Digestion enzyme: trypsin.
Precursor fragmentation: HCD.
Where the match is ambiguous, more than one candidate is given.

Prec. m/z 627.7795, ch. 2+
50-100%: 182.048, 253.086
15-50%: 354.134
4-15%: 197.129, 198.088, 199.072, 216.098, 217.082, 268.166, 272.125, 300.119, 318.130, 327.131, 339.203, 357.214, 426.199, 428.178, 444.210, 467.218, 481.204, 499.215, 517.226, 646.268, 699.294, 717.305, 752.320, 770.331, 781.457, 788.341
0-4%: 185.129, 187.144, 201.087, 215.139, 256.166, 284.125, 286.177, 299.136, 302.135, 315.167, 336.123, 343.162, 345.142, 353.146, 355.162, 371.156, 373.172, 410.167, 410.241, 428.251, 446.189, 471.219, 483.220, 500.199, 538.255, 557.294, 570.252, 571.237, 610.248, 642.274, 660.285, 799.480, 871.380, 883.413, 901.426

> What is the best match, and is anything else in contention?
GASETAEAAITAM[Dioxidation] (high, 90%)

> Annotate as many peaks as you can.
{"182.048": "y1", "253.086": "y2", "354.134": "y3", "770.331": "b9-18", "788.341": "b9", "699.294": "b8-18", "467.218": "y4", "717.305": "b8", "272.125": "internal-AEA", "357.214": "internal-AAIT", "268.166": "internal-AIT-18", "499.215": "b6-18", "428.178": "b5-18", "217.082": "internal-SE", "327.131": "b4-18", "199.072": "internal-SE-18", "198.088": "b3-18", "646.268": "b7", "517.226": "b6", "216.098": "b3", "197.129": "internal-IT-18", "300.119": "internal-SET-18", "318.130": "internal-SET", "343.162": "internal-AEAA", "215.139": "internal-IT", "373.172": "internal-TAEA", "883.413": "b10-18", "336.123": "y3-18", "286.177": "internal-AIT", "538.255": "y5", "446.189": "b5", "901.426": "b10", "302.135": "internal-ETA", "187.144": "internal-IT-28", "201.087": "internal-AE", "256.166": "internal-AAI", "185.129": "internal-AI", "284.125": "internal-ETA-18", "345.142": "b4"}

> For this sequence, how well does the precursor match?
Referenced to the computed m/z of 627.7795, the error is -0.1 ppm.

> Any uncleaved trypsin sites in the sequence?
Missed sites: 0.

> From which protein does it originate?
Sulfur oxidation protein SoxZ (soxZ, Q8KDM8), residues 89 to 101.